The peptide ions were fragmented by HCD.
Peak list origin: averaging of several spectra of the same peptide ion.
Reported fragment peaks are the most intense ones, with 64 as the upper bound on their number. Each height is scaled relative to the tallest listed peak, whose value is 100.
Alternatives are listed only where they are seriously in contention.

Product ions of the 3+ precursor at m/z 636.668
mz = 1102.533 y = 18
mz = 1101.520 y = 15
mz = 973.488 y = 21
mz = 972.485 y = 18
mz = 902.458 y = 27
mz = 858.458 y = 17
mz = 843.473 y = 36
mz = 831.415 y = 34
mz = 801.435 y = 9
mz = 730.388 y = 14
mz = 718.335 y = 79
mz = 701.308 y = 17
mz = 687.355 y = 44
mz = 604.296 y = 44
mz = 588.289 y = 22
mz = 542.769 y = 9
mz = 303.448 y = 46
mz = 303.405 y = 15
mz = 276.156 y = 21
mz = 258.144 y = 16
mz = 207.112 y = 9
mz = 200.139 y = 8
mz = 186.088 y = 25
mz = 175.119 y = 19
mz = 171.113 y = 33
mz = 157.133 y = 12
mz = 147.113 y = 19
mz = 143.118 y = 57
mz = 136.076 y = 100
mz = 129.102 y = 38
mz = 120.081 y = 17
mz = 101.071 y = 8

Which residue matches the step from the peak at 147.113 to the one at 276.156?
Gap of 129.043 observed, consistent with residue mass 129.043 for glutamate (E).

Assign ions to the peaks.
m/z 136.076: imm. Y
m/z 718.335: y7
m/z 604.296: y6
m/z 129.102: y1-H2O
m/z 843.473: b8
m/z 831.415: y8
m/z 902.458: y9
m/z 186.088: b2
m/z 276.156: y2
m/z 147.113: y1
m/z 701.308: y7-NH3
m/z 258.144: y2-H2O
m/z 730.388: b7
m/z 200.139: internal AK

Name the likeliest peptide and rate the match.
ANLAKTMLYAINGGVDEK 99%

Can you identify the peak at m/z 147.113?
m/z 147.113 is identified as y1, representing the last residue (K), charge 1+.

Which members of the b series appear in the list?
b2, b7 and b8.

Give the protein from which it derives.
Formate acetyltransferase 1 (pflB, P09373), residues 437 to 454.